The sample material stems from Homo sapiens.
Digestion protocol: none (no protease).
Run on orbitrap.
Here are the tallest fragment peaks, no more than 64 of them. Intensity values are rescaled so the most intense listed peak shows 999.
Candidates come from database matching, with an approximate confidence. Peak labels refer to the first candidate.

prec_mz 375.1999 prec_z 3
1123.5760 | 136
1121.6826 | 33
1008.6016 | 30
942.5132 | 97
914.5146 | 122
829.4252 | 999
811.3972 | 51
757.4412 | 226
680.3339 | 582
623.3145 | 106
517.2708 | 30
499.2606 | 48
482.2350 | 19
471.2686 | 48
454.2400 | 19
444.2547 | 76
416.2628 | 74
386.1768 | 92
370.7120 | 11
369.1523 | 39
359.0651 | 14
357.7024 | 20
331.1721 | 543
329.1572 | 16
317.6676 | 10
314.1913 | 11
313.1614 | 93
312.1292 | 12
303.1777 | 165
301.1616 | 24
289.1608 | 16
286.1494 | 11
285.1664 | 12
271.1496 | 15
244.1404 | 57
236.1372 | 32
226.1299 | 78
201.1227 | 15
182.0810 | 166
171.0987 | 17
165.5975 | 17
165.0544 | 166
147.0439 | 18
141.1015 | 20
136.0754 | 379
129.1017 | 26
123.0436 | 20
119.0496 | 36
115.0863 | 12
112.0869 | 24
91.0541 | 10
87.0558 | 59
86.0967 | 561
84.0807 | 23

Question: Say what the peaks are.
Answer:
- 86.0967: imm L/I
- 112.0869: imm R-NH3
- 136.0754: imm Y
- 182.0810: y1
- 201.1227: SL internal
- 226.1299: b2-H2O
- 244.1404: b2
- 271.1496: GGR internal
- 303.1777: a3
- 313.1614: b3-H2O
- 329.1572: GRD internal
- 331.1721: b3
- 357.7024: b7 2+
- 386.1768: GGRD internal
- 416.2628: a4
- 444.2547: b4
- 623.3145: y5
- 680.3339: y6
- 829.4252: b8
- 914.5146: a9
- 942.5132: b9

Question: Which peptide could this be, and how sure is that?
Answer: RSSLGGRDLY - 0.99

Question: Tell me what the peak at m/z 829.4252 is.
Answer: m/z: 829.4252 | Ion: b8 | Description: the first 8 residues (RSSLGGRD), charge 1+